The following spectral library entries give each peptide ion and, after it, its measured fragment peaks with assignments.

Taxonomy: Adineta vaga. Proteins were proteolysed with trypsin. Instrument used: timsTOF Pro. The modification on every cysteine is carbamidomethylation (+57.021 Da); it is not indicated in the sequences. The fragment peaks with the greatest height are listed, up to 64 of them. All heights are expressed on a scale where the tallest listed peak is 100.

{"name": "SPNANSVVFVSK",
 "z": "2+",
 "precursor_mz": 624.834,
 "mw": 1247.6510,
 "data": [
  {"mz": 216.136, "intensity": 6, "assignment": "y2-H2O"},
  {"mz": 231.113, "intensity": 9},
  {"mz": 234.145, "intensity": 12, "assignment": "y2"},
  {"mz": 249.124, "intensity": 9},
  {"mz": 299.134, "intensity": 6, "assignment": "b3"},
  {"mz": 330.145, "intensity": 9},
  {"mz": 333.215, "intensity": 19, "assignment": "y3"},
  {"mz": 338.180, "intensity": 7},
  {"mz": 370.167, "intensity": 19, "assignment": "b4"},
  {"mz": 394.215, "intensity": 6},
  {"mz": 399.165, "intensity": 6},
  {"mz": 445.173, "intensity": 13},
  {"mz": 446.237, "intensity": 7},
  {"mz": 447.185, "intensity": 12},
  {"mz": 448.194, "intensity": 7},
  {"mz": 452.227, "intensity": 6},
  {"mz": 463.185, "intensity": 14},
  {"mz": 466.240, "intensity": 21},
  {"mz": 480.283, "intensity": 28, "assignment": "y4"},
  {"mz": 484.217, "intensity": 12, "assignment": "b5"},
  {"mz": 487.248, "intensity": 22},
  {"mz": 490.200, "intensity": 6},
  {"mz": 530.262, "intensity": 8},
  {"mz": 539.262, "intensity": 6},
  {"mz": 547.287, "intensity": 14},
  {"mz": 560.283, "intensity": 7},
  {"mz": 560.780, "intensity": 21},
  {"mz": 564.791, "intensity": 6},
  {"mz": 571.251, "intensity": 9, "assignment": "b6"},
  {"mz": 572.241, "intensity": 6},
  {"mz": 572.806, "intensity": 16, "assignment": "y11-NH3++"},
  {"mz": 576.267, "intensity": 6},
  {"mz": 579.349, "intensity": 31, "assignment": "y5"},
  {"mz": 581.319, "intensity": 49, "assignment": "y11++"},
  {"mz": 585.301, "intensity": 8},
  {"mz": 586.275, "intensity": 7},
  {"mz": 603.302, "intensity": 70},
  {"mz": 607.286, "intensity": 8},
  {"mz": 615.832, "intensity": 8, "assignment": "p-H2O++"},
  {"mz": 616.307, "intensity": 100},
  {"mz": 616.799, "intensity": 27},
  {"mz": 616.825, "intensity": 21},
  {"mz": 618.325, "intensity": 7},
  {"mz": 635.282, "intensity": 9},
  {"mz": 653.305, "intensity": 15},
  {"mz": 660.373, "intensity": 20},
  {"mz": 670.315, "intensity": 11, "assignment": "b7"},
  {"mz": 674.335, "intensity": 73},
  {"mz": 678.412, "intensity": 14, "assignment": "y6"},
  {"mz": 682.354, "intensity": 8},
  {"mz": 752.357, "intensity": 11, "assignment": "b8-NH3"},
  {"mz": 765.452, "intensity": 34, "assignment": "y7"},
  {"mz": 769.385, "intensity": 21, "assignment": "b8"},
  {"mz": 784.367, "intensity": 8},
  {"mz": 787.421, "intensity": 33},
  {"mz": 803.417, "intensity": 11},
  {"mz": 879.492, "intensity": 52, "assignment": "y8"},
  {"mz": 899.423, "intensity": 10, "assignment": "b9-NH3"},
  {"mz": 902.448, "intensity": 34},
  {"mz": 950.536, "intensity": 26, "assignment": "y9"},
  {"mz": 973.485, "intensity": 51},
  {"mz": 975.501, "intensity": 13},
  {"mz": 990.492, "intensity": 17},
  {"mz": 1064.573, "intensity": 39, "assignment": "y10"}
]}
Probability: 99%

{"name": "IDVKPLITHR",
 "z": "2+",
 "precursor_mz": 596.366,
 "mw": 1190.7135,
 "data": [
  {"mz": 228.171, "intensity": 1, "assignment": "internal VK"},
  {"mz": 229.119, "intensity": 2, "assignment": "b2"},
  {"mz": 325.188, "intensity": 1},
  {"mz": 328.189, "intensity": 1, "assignment": "b3"},
  {"mz": 368.729, "intensity": 3, "assignment": "y6++"},
  {"mz": 396.202, "intensity": 1, "assignment": "y3-NH3"},
  {"mz": 413.226, "intensity": 3, "assignment": "y3"},
  {"mz": 432.776, "intensity": 6, "assignment": "y7++"},
  {"mz": 456.280, "intensity": 1, "assignment": "b4"},
  {"mz": 482.312, "intensity": 4, "assignment": "y8++"},
  {"mz": 526.311, "intensity": 4, "assignment": "y4"},
  {"mz": 539.291, "intensity": 2},
  {"mz": 539.823, "intensity": 4, "assignment": "y9++"},
  {"mz": 639.394, "intensity": 6, "assignment": "y5"},
  {"mz": 692.419, "intensity": 2},
  {"mz": 718.435, "intensity": 2, "assignment": "y6-H2O"},
  {"mz": 719.424, "intensity": 5, "assignment": "y6-NH3"},
  {"mz": 736.397, "intensity": 1},
  {"mz": 736.448, "intensity": 100, "assignment": "y6"},
  {"mz": 736.481, "intensity": 5},
  {"mz": 777.393, "intensity": 1},
  {"mz": 864.543, "intensity": 8, "assignment": "y7"},
  {"mz": 878.440, "intensity": 2},
  {"mz": 963.609, "intensity": 3, "assignment": "y8"},
  {"mz": 1006.536, "intensity": 1},
  {"mz": 1078.637, "intensity": 2, "assignment": "y9"}
]}
Probability: 99%

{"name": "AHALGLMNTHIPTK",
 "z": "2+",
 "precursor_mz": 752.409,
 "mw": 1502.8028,
 "data": [
  {"mz": 209.104, "intensity": 46, "assignment": "b2"},
  {"mz": 248.160, "intensity": 14, "assignment": "y2"},
  {"mz": 280.140, "intensity": 100, "assignment": "b3"},
  {"mz": 332.169, "intensity": 10},
  {"mz": 345.214, "intensity": 89, "assignment": "y3"},
  {"mz": 350.182, "intensity": 7},
  {"mz": 365.231, "intensity": 22, "assignment": "a4"},
  {"mz": 393.226, "intensity": 27, "assignment": "b4"},
  {"mz": 450.246, "intensity": 25, "assignment": "b5"},
  {"mz": 458.288, "intensity": 6},
  {"mz": 458.303, "intensity": 7, "assignment": "y4"},
  {"mz": 459.302, "intensity": 12},
  {"mz": 466.241, "intensity": 11, "assignment": "internal NTHI"},
  {"mz": 501.756, "intensity": 8},
  {"mz": 523.766, "intensity": 18, "assignment": "b10++"},
  {"mz": 535.336, "intensity": 20, "assignment": "a6"},
  {"mz": 563.333, "intensity": 43, "assignment": "b6"},
  {"mz": 569.284, "intensity": 8},
  {"mz": 580.255, "intensity": 8},
  {"mz": 580.312, "intensity": 6, "assignment": "b11++"},
  {"mz": 597.288, "intensity": 13},
  {"mz": 598.283, "intensity": 7},
  {"mz": 626.307, "intensity": 7},
  {"mz": 636.285, "intensity": 7},
  {"mz": 648.336, "intensity": 7},
  {"mz": 648.363, "intensity": 19, "assignment": "y12++"},
  {"mz": 654.306, "intensity": 26},
  {"mz": 694.371, "intensity": 19, "assignment": "b7"},
  {"mz": 696.399, "intensity": 14, "assignment": "y6"},
  {"mz": 701.363, "intensity": 6},
  {"mz": 710.366, "intensity": 8},
  {"mz": 716.892, "intensity": 26, "assignment": "y13++"},
  {"mz": 734.892, "intensity": 22},
  {"mz": 739.394, "intensity": 29},
  {"mz": 743.403, "intensity": 15, "assignment": "p-H2O++"},
  {"mz": 767.390, "intensity": 48},
  {"mz": 808.415, "intensity": 18, "assignment": "b8"},
  {"mz": 809.408, "intensity": 7},
  {"mz": 810.444, "intensity": 27, "assignment": "y7"},
  {"mz": 811.420, "intensity": 8},
  {"mz": 838.426, "intensity": 18},
  {"mz": 865.438, "intensity": 7},
  {"mz": 880.476, "intensity": 22},
  {"mz": 891.450, "intensity": 6, "assignment": "b9-H2O"},
  {"mz": 892.445, "intensity": 9, "assignment": "b9-NH3"},
  {"mz": 909.462, "intensity": 16, "assignment": "b9"},
  {"mz": 910.461, "intensity": 20},
  {"mz": 935.485, "intensity": 8},
  {"mz": 941.488, "intensity": 46, "assignment": "y8"},
  {"mz": 951.510, "intensity": 47},
  {"mz": 1018.515, "intensity": 8},
  {"mz": 1028.514, "intensity": 8, "assignment": "b10-H2O"},
  {"mz": 1046.524, "intensity": 44, "assignment": "b10"},
  {"mz": 1047.493, "intensity": 8},
  {"mz": 1054.559, "intensity": 8, "assignment": "y9"},
  {"mz": 1111.590, "intensity": 42, "assignment": "y10"},
  {"mz": 1112.601, "intensity": 48, "assignment": "y10 13C"},
  {"mz": 1113.591, "intensity": 16},
  {"mz": 1132.621, "intensity": 7},
  {"mz": 1142.599, "intensity": 7, "assignment": "b11-NH3"},
  {"mz": 1159.602, "intensity": 50, "assignment": "b11"},
  {"mz": 1224.680, "intensity": 13, "assignment": "y11"},
  {"mz": 1226.689, "intensity": 12},
  {"mz": 1295.715, "intensity": 36, "assignment": "y12"}
]}
Probability: 99%